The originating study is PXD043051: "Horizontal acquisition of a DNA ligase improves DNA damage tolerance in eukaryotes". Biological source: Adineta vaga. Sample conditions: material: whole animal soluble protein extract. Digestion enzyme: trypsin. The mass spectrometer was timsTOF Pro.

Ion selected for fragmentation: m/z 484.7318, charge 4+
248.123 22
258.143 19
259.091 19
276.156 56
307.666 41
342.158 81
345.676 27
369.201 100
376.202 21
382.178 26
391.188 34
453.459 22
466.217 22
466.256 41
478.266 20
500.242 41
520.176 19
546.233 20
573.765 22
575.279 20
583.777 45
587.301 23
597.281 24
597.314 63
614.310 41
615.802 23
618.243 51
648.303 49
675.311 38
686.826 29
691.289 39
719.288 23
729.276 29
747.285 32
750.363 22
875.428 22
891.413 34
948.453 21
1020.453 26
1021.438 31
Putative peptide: FGHWIEEMRYPVDEK (firm)
Formula: C89H126N22O25S | Calculated mass: 1934.8985 Da | Precursor error: -0.2 ppm | Matched intensity: 31% | Observed mass: 1934.898 Da
Fragment annotation:
- y2-H2O, 258.143
- y2, 276.156
- b3, 342.158
- y3, 391.188
- int(EEMR), 546.233
- y9++, 583.777
- y5, 587.301
- b14+++, 597.281
- y10++, 648.303
- b10++, 675.311
- y6, 750.363